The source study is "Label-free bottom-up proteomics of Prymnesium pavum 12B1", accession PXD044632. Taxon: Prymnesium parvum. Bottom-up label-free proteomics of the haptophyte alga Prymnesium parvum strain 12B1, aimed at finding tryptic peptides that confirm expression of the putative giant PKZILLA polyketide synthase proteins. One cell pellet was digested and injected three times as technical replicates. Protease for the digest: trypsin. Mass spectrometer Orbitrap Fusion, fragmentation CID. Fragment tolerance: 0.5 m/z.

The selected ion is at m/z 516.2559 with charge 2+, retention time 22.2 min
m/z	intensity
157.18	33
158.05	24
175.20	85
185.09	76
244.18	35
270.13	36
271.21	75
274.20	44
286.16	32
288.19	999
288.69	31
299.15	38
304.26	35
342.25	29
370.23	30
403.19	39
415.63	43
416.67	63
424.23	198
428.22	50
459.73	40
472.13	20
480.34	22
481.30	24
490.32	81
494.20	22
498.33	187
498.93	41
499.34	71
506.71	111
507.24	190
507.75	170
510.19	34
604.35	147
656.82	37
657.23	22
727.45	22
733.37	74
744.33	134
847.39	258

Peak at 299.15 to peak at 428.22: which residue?
Here the gap is 129.07, a match for glutamate (E) with its residue mass of 129.04.

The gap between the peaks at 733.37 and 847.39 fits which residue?
Gap 114.02: asparagine (N), residue mass 114.04.

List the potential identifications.
LANENSDLR
Confidence in the match: 99%
Not ruled out: none

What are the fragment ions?
175.20 is y1; 185.09 is b2; 270.13 is y2-H2O; 288.19 is y2; 299.15 is b3; 403.19 is y3; 424.23 is y7(2+); 428.22 is b4; 459.73 is y8(2+); 490.32 is y4; 507.24 is precursor-H2O(2+); 604.35 is y5; 733.37 is y6; 744.33 is b7; 847.39 is y7